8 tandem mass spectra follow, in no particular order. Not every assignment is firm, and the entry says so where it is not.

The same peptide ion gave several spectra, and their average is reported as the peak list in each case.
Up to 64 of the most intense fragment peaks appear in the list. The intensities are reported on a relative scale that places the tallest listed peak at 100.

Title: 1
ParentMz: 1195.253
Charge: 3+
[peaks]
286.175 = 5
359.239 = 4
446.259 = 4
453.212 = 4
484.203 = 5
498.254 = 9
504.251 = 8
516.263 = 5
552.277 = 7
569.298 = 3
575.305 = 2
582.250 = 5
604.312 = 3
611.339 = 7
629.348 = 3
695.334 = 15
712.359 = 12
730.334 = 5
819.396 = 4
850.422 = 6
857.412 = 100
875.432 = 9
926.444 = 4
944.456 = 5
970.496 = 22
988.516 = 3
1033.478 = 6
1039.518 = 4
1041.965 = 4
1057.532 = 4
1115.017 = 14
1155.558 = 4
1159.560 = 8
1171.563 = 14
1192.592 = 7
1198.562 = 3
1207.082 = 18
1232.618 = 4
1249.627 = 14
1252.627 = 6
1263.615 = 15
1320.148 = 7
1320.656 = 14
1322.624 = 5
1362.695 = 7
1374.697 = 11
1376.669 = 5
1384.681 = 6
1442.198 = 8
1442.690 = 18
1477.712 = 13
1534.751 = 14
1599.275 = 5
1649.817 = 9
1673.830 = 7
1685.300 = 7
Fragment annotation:
ion	m/z
y4	446.259
y5	575.305
y6	712.359
y22^2	1320.656
y24^2	1442.690
y26^2	1534.751
y27^2	1599.275
y28^2	1649.817
y29^2	1685.300
b3	286.175
b5	516.263
b6	629.348
b9	944.456
b10	1057.532
b23^2	1322.624
y6-NH3	695.334
y14-NH3^2	875.432
y20-H2O^2	1198.562
y23-NH3^2	1376.669
b5-H2O	498.254
b6-H2O	611.339
b9-H2O	926.444
b10-H2O	1039.518
Assignment: TLATELADELLAIYN(+0.98)ANYQSEYRVEHEDIAK - 0.50; or TLATELADELLAIYNAN(+0.98)YQSEYRVEHEDIAK - 0.35
Source protein: Aminopeptidase N (pepN, P04825)

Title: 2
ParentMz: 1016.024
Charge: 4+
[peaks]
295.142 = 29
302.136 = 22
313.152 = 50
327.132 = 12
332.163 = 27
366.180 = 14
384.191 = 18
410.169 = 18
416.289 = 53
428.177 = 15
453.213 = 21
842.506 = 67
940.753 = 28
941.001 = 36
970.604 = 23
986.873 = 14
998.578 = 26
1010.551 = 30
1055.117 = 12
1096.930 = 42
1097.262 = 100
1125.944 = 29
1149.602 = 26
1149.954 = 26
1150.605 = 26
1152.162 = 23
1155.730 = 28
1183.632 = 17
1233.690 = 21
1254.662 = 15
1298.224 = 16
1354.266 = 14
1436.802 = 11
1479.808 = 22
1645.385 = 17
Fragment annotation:
ion	m/z
y4	416.289
y8	842.506
y9	970.604
y11	1155.730
y19^2	998.578
y20^2	1055.117
y22^2	1152.162
y23^2	1233.690
y25^2	1354.266
y30^3	1096.930
y31^3	1125.944
y32^3	1149.602
y35^4	940.753
b3	302.136
int. PYA	332.163
y35^4 iso1	941.001
y30^3 iso1	1097.262
y32^3 iso1	1149.954
Assignment: SVDPN(+0.98)TASPYASYLQYGHIAGIDEILEGKKPITDLGVK - 0.85
Modified residues: deamidation on N5 | Source protein: Periplasmic oligopeptide-binding protein OppA (oppA, P23843)

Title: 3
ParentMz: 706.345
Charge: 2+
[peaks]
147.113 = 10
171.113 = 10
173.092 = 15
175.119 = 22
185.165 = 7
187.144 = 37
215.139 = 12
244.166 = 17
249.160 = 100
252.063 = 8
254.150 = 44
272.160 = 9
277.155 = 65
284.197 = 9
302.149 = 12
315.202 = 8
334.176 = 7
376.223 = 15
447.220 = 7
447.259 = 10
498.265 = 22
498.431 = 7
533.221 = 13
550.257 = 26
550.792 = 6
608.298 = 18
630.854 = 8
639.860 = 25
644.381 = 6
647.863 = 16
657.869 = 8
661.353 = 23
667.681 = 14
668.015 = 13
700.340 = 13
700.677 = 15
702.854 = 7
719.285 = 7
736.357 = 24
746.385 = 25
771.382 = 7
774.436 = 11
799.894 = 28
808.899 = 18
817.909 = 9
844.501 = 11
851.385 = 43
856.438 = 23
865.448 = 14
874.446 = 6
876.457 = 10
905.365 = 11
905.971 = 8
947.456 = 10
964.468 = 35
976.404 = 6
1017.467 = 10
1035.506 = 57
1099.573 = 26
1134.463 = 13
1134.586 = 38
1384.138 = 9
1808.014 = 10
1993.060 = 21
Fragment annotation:
ion	m/z
y1	147.113
y4	447.220
y6	661.353
y7	774.436
b2	215.139
y11-H3PO4	1099.573
b9-H2O	947.456
a2	187.144
Assignment: TIAS(+79.97)NAITINGEK - 0.90
Modified residues: phosphorylation on S4 | Source protein: Tyrosine--tRNA ligase (tyrS, P0AGJ9)

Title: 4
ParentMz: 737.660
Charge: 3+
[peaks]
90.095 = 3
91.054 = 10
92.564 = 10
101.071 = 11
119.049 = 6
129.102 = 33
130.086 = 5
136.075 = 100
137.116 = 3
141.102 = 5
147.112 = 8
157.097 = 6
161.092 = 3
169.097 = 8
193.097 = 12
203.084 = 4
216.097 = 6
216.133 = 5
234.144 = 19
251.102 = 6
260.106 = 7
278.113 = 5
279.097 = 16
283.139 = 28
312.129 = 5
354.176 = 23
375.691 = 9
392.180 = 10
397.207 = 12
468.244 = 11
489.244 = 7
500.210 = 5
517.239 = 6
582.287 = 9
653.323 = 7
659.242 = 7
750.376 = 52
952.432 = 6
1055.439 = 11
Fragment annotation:
ion	m/z
y1	147.112
y2	234.144
y3	397.207
y4	468.244
y5	582.287
y6	653.323
y7	750.376
y7^2	375.691
y9	952.432
y10	1055.439
y1-H2O	129.102
y1-NH3	130.086
y2-H2O	216.133
b5-H2O	500.210
a2	161.092
int. PA-CO	141.102
int. GV	157.097
int. PA	169.097
int. VC	203.084
int. SQ	216.097
int. YS	251.102
int. GVC	260.106
int. GYG	278.113
int. PAN	283.139
int. PANA	354.176
int. PANAY	517.239
Imm-Q	101.071
Imm-Y	136.075
Assignment: TSQNSVYGYGVCSDPANAYSK - 0.90
Modified residues: none | Source protein: Ferrichrome outer membrane transporter/phage receptor (fhuA, P06971)

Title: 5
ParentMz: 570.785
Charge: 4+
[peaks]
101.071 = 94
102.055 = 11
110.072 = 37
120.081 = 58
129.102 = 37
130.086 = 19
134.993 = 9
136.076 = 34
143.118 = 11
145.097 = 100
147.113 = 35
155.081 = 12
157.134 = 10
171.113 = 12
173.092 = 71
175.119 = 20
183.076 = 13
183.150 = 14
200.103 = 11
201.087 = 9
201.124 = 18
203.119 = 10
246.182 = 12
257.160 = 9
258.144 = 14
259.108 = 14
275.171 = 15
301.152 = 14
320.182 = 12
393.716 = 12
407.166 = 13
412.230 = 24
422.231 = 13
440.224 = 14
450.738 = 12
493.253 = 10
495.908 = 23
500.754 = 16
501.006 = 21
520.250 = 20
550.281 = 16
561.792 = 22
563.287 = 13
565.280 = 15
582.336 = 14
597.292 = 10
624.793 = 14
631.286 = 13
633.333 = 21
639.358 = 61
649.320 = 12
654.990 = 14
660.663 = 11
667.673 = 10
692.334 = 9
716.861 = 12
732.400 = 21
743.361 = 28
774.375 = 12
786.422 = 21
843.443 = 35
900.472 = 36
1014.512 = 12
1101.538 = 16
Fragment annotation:
ion	m/z
y1	147.113
y2	275.171
y3	412.230
y5	582.336
y6	639.358
y6^2	320.182
y7	786.422
y7^2	393.716
y8	843.443
y8^2	422.231
y9	900.472
y9^2	450.738
y10	1014.512
y11	1101.538
y12^2	624.793
y19^3	660.663
b2	173.092
b3	301.152
y1-H2O	129.102
y1-NH3	130.086
y2-H2O	257.160
y2-NH3	258.144
b2-H2O	155.081
a2	145.097
int. GI-CO	143.118
int. GI	171.113
int. AQ	200.103
int. SNG	259.108
int. PGDH	407.166
int. PGDHI	520.250
int. PGDHIL	633.333
Imm-Q	101.071
Imm-H	110.072
Imm-F	120.081
Assignment: TAQPGDHILVM(+15.99)SNGGFGGIHQK - 0.99
Modified residues: oxidation on M11 | Source protein: UDP-N-acetylmuramate--L-alanyl-gamma-D-glutamyl-meso-2,6-diaminoheptandioate ligase (mpl, P37773)

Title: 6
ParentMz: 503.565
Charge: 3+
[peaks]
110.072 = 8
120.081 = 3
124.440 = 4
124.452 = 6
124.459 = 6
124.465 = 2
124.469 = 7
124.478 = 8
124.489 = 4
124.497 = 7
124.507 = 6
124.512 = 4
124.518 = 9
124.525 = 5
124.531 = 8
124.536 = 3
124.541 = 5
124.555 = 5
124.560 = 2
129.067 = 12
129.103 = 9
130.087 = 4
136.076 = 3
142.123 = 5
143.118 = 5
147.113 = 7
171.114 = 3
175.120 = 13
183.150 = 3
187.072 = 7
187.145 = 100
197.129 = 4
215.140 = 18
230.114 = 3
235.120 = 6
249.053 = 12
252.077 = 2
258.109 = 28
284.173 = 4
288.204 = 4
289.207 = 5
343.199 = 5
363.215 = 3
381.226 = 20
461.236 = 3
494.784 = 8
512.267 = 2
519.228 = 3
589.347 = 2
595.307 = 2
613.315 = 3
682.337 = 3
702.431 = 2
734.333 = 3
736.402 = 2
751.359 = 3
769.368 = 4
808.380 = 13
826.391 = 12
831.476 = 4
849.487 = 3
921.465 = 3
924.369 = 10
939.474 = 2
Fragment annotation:
ion	m/z
y1	147.113
y2	284.173
y3	381.226
y4	512.267
y5	613.315
y8	924.369
y9^2	519.228
b2	215.140
b4	343.199
y1-H2O	129.103
y1-NH3	130.087
y3-H2O	363.215
y5-H2O	595.307
y6-H3PO4	682.337
y7-H3PO4	769.368
y8-H3PO4	826.391
y9-H3PO4	939.474
b2-H2O	197.129
a2	187.145
int. AG	129.067
int. IG-CO	143.118
int. IG	171.114
int. GE	187.072
int. PH	235.120
int. AGE	258.109
Imm-H	110.072
Assignment: TIAGEIGSS(+79.97)TMPHK - 0.60; or TIAGEIGS(+79.97)STMPHK - 0.35; or TIAGEIGSST(+79.97)MPHK - 0.05
Source protein: Adenylosuccinate lyase (purB, P0AB89)

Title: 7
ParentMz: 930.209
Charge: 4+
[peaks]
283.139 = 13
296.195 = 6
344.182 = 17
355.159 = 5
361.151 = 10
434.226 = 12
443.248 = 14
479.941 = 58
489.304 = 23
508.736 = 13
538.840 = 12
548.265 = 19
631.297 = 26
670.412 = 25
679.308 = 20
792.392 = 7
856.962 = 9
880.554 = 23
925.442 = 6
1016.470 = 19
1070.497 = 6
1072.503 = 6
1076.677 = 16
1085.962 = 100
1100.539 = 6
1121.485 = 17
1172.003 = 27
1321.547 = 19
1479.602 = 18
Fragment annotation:
ion	m/z
y6	631.297
y9	1016.470
y9^2	508.736
y19^2	1085.962
y20^2	1121.485
y21^2	1172.003
b3	344.182
b4	443.248
b6	670.412
b8	880.554
b9^2	489.304
b10	1076.677
b10^2	538.840
int. PVV	296.195
int. PEQ	355.159
Assignment: TELVKVPLPVVAQ(+0.98)TAPEQQEENNADNRDNGGMPR - 0.80; or TELVKVPLPVVAQTAPEQQEENN(+0.98)ADNRDNGGMPR - 0.05; or TELVKVPLPVVAQTAPEQQEEN(+0.98)NADNRDNGGMPR - 0.05
Source protein: Ribonuclease E (rne, P21513)

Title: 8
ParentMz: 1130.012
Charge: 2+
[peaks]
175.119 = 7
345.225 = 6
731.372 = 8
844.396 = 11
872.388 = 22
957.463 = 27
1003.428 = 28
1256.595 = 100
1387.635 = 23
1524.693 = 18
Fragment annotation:
ion	m/z
y1	175.119
y3	345.225
y7	731.372
y9	957.463
y12	1256.595
y13	1387.635
y14	1524.693
b7	872.388
b8	1003.428
a7	844.396
Assignment: TLNENYHMPAMPEGAEEGIR - 0.90
Modified residues: none | Source protein: Pyruvate dehydrogenase E1 component (aceE, P0AFG8)

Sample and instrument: The sample was sourced from Escherichia coli. Fragmentation used: HCD.